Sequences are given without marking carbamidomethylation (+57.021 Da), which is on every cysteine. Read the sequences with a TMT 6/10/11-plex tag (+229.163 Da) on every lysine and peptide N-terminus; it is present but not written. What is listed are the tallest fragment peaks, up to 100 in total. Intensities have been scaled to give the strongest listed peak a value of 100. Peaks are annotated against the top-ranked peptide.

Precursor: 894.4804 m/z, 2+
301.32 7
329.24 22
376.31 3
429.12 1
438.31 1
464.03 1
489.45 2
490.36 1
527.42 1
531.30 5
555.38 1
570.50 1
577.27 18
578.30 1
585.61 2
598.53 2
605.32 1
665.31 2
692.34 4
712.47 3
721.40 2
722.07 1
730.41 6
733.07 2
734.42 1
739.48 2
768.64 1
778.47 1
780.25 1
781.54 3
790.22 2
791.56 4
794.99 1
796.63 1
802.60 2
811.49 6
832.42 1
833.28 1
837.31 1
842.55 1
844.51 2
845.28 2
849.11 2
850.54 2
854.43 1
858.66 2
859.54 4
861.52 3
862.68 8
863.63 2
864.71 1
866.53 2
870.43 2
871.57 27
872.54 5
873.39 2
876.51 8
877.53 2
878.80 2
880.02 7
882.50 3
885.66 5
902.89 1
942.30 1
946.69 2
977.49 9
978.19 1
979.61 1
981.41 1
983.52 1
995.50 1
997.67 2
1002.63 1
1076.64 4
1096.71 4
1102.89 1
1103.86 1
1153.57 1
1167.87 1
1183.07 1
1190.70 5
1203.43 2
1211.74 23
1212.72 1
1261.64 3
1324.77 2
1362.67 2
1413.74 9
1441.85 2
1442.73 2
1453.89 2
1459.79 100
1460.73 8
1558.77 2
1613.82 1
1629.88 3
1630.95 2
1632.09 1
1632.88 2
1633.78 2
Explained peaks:
577.27  y4
692.34  y5
791.56  y6
977.49  y8
1076.64  y9
1190.70  y10
1261.64  y11
1362.67  y12
1459.79  y13
730.41  y13++
329.24  b1
712.47  b5
811.49  b6
997.67  b8
1096.71  b9
1211.74  b10
1324.77  b11
1442.73  y13-NH3
301.32  a1
885.66  prec-H2O++
578.30  y4 isotope
1212.72  b10 isotope
1460.73  y13 isotope
Sequence: VPTANVSVVDLT[Formyl]CR - very likely, 90%
Modifications: formylation on T12 | Calculated monoisotopic mass: 1786.9450 Da | Precursor error: +0.7 ppm | Explained intensity: 57% | Cleavages seen: 10 of 13 | From protein: Glyceraldehyde-3-phosphate dehydrogenase (GAPDH, P04406) | Location: 235-248 | Species: Homo sapiens | Observed mass: 1786.946 Da | Order not shown by the fragments: S7-V8, T12-R14

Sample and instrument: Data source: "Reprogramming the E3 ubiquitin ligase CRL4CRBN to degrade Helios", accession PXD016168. Origin (species): Homo sapiens. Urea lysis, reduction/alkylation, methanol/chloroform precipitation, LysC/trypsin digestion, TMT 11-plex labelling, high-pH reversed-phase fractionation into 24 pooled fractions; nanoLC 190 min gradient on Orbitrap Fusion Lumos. The digestion used trypsin. The measurements used Orbitrap Fusion Lumos as the mass spectrometer and CID for fragmentation. Fragment m/z values are accurate only to about 0.5.